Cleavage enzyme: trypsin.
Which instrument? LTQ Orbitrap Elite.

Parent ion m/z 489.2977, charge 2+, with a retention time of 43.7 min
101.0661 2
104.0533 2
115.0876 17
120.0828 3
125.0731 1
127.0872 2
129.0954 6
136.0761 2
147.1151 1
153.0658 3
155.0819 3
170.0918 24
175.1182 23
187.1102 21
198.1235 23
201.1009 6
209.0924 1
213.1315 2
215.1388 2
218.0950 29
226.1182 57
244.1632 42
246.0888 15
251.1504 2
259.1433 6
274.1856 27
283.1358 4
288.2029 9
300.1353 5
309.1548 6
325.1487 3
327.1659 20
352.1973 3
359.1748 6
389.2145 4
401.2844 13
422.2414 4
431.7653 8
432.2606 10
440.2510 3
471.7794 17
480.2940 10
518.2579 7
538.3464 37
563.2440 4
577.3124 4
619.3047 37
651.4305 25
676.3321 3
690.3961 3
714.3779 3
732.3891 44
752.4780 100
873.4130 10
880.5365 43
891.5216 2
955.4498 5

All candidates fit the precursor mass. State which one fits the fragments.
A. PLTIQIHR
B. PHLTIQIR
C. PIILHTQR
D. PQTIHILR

D

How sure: firm, 99%
Interpreted peaks: 175.1182 [y1], 198.1235 [a2], 209.0924 [b2-NH3], 215.1388 [TI internal], 226.1182 [b2], 251.1504 [IH internal], 288.2029 [y2], 309.1548 [b3-H2O], 327.1659 [b3], 352.1973 [TIH internal], 401.2844 [y3], 422.2414 [b4-H2O], 431.7653 [y7-H2O++], 432.2606 [y7-NH3++], 440.2510 [b4], 480.2940 [parent-H2O++], 538.3464 [y4], 577.3124 [b5], 651.4305 [y5], 690.3961 [b6], 752.4780 [y6], 880.5365 [y7]